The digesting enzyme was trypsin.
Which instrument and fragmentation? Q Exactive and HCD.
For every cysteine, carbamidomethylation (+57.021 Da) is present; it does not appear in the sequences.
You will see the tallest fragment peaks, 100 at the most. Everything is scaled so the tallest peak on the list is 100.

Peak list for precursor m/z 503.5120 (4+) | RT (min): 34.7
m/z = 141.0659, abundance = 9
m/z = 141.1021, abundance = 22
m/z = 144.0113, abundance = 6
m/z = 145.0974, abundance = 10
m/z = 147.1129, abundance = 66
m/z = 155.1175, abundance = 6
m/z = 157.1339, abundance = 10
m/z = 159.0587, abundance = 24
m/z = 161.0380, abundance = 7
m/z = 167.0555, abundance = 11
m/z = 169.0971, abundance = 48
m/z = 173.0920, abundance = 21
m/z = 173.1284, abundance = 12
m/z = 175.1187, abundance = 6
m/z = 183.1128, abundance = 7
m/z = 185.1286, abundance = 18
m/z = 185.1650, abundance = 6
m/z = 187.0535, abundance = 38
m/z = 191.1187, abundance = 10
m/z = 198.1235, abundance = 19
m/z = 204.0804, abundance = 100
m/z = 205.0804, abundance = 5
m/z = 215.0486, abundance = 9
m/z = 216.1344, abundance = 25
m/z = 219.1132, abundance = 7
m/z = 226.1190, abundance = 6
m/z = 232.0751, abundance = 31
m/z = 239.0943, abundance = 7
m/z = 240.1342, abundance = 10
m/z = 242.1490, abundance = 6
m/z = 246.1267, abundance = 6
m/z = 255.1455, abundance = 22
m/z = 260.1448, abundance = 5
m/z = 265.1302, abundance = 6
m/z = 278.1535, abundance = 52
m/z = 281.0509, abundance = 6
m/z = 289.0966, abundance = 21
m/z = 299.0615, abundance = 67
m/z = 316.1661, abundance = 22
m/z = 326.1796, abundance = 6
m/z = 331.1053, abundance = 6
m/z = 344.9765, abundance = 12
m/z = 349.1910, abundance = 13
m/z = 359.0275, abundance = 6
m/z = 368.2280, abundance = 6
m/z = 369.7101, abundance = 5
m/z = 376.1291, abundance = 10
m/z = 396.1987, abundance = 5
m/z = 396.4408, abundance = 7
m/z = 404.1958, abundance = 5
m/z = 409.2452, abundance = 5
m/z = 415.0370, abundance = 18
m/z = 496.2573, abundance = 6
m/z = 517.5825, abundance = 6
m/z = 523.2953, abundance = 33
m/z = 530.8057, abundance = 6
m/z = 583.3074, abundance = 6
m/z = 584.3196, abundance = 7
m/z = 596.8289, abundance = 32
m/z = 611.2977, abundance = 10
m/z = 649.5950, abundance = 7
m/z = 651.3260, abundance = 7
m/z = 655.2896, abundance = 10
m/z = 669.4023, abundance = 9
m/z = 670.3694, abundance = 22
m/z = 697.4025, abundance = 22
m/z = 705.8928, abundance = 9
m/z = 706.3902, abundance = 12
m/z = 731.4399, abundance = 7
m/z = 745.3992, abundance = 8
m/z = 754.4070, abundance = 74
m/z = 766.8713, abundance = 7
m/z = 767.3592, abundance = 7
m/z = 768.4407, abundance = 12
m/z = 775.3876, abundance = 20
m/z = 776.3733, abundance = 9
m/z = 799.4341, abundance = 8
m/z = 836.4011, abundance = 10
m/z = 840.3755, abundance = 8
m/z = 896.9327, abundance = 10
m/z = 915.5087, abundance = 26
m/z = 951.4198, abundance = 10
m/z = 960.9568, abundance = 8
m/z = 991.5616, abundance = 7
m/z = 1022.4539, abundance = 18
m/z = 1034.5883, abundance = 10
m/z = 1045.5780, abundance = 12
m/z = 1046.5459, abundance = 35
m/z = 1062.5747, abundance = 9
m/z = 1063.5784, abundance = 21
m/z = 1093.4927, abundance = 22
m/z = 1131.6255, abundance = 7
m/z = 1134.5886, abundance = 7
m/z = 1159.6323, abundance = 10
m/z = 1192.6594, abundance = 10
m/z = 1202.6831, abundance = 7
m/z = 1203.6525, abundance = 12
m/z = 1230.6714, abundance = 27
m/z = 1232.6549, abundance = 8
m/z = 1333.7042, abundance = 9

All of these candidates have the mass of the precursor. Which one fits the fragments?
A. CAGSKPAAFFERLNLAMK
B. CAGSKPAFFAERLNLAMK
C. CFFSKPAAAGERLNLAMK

B, that is, CAGSKPAFFAERLNLAMK. Matched b and y ions by option: 10 for A, 13 for B and 5 for C.

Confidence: confident, 99%
Interpreted peaks:
  204.0804 a(2)
  754.4070 y(13)²⁺
  147.1129 y(1)
  278.1535 y(2)
  523.2953 y(9)²⁺
  596.8289 y(10)²⁺
  232.0751 b(2)
  316.1661 int(PAF)
  670.3694 y(11)²⁺
  289.0966 b(3)
  775.3876 b(14)²⁺
  349.1910 y(3)
  1045.5780 y(9)
  1192.6594 y(10)
  376.1291 b(4)
  655.2896 b(7)-NH3
  745.3992 y(13)-H2O²⁺
  766.8713 b(14)-NH3²⁺
  260.1448 y(2)-H2O